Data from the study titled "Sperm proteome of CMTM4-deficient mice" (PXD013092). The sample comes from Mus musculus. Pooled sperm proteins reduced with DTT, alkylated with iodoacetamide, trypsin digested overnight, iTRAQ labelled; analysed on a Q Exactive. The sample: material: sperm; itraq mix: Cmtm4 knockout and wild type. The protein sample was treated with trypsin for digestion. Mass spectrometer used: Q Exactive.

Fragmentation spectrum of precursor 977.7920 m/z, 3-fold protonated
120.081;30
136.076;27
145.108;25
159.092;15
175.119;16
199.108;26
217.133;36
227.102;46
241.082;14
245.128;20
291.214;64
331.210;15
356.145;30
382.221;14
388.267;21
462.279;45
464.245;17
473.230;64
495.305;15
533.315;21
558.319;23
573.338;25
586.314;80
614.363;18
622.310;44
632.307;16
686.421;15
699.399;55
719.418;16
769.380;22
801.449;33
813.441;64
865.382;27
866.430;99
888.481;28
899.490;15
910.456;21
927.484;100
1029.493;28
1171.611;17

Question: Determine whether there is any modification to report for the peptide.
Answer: Yes. The peptide carries the following: an iTRAQ 4-plex tag on the N-terminus, carbamidomethylation on C3, carbamidomethylation on C19 and an iTRAQ 4-plex tag on K22.

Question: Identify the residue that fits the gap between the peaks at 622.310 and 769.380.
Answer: The observed gap, 147.070, agrees with the residue mass of phenylalanine (F), 147.068.

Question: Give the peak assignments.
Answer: 291.21 -> y1+ +K(itraq4); 462.28 -> y3+ +GN; 622.31 -> y4+ +C(cam); 769.38 -> y5+ +F; 866.43 -> y6+ +P; 1029.49 -> y7+ +Y; 473.23 -> b3+ +(itraq4)-PAC(cam); 586.31 -> b4+ +I; 699.40 -> b5+ +L; 813.44 -> b6+ +N; 927.48 -> b7+ +N; 1171.61 -> b9+ +PF; 910.46 -> b7-NH3+; 558.32 -> a4+; 899.49 -> a7+; 199.11 -> internal PE-CO; 217.13 -> internal PF-CO; 227.10 -> internal PE; 245.13 -> internal PF; 356.15 -> internal PEE; 120.08 -> imm. F; 136.08 -> imm. Y; 145.11 -> intact tag

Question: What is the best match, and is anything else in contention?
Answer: (itraq4)-PAC(cam)ILNNPFPEEFNDYPFC(cam)GNK(itraq4) (high)

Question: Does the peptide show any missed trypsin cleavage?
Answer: The peptide contains none.

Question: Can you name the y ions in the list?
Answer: y1, y3, y4, y5, y6 and y7.